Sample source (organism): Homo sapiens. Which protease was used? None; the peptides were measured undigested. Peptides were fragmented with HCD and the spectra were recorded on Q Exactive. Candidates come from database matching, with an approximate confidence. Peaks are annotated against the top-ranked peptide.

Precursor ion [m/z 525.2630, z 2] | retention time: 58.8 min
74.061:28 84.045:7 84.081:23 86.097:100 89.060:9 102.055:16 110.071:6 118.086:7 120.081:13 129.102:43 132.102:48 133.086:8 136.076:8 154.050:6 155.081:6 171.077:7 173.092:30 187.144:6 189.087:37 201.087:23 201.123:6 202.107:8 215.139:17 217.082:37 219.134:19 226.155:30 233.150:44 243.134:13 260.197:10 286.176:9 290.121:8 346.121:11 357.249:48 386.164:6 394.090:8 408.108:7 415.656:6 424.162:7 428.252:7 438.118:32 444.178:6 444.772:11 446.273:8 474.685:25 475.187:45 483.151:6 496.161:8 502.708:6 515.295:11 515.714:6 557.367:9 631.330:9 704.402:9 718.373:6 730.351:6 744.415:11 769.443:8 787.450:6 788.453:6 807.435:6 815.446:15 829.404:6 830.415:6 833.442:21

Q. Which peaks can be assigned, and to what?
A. 132.102 = y(1) +L | 260.197 = y(2) +K | 357.249 = y(3) +P | 557.367 = y(5) +SL | 704.402 = y(6) +M(+15.99) | 833.442 = y(7) +E | 217.082 = b(2) +SE | 346.121 = b(3) +E | 769.443 = y(7)-CH4SO | 189.087 = a(2) | 84.045 = Imm-E-H2O | 84.081 = Imm-K-NH3 | 86.097 = Imm-L/I | 102.055 = Imm-E

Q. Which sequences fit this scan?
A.
1. SEEM(+15.99)SLPKL, 99%

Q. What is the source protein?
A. BRISC and BRCA1-A complex member 1 (BABAM1, Q9NWV8), residues 102 to 110.